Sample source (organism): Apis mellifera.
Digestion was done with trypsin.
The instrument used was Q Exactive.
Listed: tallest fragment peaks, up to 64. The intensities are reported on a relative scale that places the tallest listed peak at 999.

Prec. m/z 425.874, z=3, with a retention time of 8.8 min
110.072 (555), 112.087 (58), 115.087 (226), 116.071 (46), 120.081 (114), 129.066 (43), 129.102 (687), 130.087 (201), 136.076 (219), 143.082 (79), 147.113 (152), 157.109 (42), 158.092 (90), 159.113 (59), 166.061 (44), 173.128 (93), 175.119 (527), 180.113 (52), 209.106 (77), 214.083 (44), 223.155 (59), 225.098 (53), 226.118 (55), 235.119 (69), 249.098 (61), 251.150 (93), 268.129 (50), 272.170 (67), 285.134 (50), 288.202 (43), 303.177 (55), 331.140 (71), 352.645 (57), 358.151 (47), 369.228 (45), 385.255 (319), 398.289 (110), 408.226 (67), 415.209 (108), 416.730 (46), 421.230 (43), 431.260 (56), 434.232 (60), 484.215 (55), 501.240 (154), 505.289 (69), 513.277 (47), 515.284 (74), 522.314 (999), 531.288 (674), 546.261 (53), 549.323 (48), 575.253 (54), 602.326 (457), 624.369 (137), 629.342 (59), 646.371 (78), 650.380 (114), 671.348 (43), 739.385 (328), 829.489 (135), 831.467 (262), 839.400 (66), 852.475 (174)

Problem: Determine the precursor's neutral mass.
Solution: Applying (m/z − 1.00728) × 3 yields 1274.600 Da.

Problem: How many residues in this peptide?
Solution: 13 residues long.

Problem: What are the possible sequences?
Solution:
  AASSGYHAPTSAR (99%)

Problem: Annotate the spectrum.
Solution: {"531.288": "y5", "110.072": "imm(H)", "175.119": "y1", "602.326": "y6", "739.385": "y7", "115.087": "a2", "136.076": "imm(Y)", "158.092": "y1-17", "143.082": "b2", "209.106": "y4-17^2+", "434.232": "y4", "112.087": "imm(R-17)", "513.277": "y5-18", "358.151": "internal GYH", "157.109": "y1-18"}

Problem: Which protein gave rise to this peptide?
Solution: Protein ROP isoform X1 (LOC412924, A0A7M7IGK8), residues 504 to 516.

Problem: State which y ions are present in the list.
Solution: y1, y4, y5, y6 and y7.